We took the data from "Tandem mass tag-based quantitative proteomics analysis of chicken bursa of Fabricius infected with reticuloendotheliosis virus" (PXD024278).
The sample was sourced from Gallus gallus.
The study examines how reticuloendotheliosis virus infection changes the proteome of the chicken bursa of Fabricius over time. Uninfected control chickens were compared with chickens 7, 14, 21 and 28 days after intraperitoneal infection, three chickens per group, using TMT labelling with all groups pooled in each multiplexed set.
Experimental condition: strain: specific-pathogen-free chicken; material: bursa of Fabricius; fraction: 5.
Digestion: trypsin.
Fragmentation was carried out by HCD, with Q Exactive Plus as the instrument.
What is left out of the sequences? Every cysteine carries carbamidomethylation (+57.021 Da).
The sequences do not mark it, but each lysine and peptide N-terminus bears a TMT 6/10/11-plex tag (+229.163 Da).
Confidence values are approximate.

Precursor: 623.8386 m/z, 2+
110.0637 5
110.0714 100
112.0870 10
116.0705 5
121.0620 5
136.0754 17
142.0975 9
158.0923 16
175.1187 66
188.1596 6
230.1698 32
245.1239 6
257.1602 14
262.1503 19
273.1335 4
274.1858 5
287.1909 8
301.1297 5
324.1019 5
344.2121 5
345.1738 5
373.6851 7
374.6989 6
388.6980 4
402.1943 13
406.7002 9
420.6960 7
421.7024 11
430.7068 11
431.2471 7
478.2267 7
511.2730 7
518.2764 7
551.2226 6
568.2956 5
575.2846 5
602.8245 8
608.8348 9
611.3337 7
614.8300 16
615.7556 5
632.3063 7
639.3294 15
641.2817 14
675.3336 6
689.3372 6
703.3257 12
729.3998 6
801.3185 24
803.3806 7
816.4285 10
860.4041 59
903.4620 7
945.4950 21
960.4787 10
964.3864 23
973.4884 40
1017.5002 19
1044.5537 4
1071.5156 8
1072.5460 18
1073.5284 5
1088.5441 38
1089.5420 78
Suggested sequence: GGSSGGGGGGIVR, 99%
Mods: only the fixed ones | Elemental formula: C47[13C]4H88N17[15N]O18 | Precursor mass error: -0.2 ppm | Intensity explained: 40% | Cleavages seen: 9 of 12 | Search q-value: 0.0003 | Organism: Gallus gallus | Residues the ladder does not order: none
Fragment assignments:
110.0637 5 ?
110.0714 100 ?
112.0870 10 immonium R-NH3
116.0705 5 ?
121.0620 5 ?
136.0754 17 ?
142.0975 9 ?
158.0923 16 y1-NH3
175.1187 66 y1
188.1596 6 ?
230.1698 32 tag ion
245.1239 6 ?
257.1602 14 y2-NH3
262.1503 19 ?
273.1335 4 ?
274.1858 5 y2
287.1909 8 b1
301.1297 5 ?
324.1019 5 ?
344.2121 5 b2
345.1738 5 ?
373.6851 7 ?
374.6989 6 ?
388.6980 4 ?
402.1943 13 ?
406.7002 9 ?
420.6960 7 ?
421.7024 11 ?
430.7068 11 ?
431.2471 7 b3
478.2267 7 ?
511.2730 7 ?
518.2764 7 b4
551.2226 6 ?
568.2956 5 ?
575.2846 5 ?
602.8245 8 ?
608.8348 9 ?
611.3337 7 ?
614.8300 16 parent-H2O²⁺
615.7556 5 ?
632.3063 7 ?
639.3294 15 ?
641.2817 14 ?
675.3336 6 ?
689.3372 6 b7
703.3257 12 ?
729.3998 6 y9
801.3185 24 ?
803.3806 7 b9
816.4285 10 y10
860.4041 59 b10
903.4620 7 y11
945.4950 21 a11
960.4787 10 y12
964.3864 23 ?
973.4884 40 b11
1017.5002 19 ?
1044.5537 4 a12
1071.5156 8 ?
1072.5460 18 b12
1073.5284 5 ?
1088.5441 38 ?
1089.5420 78 ?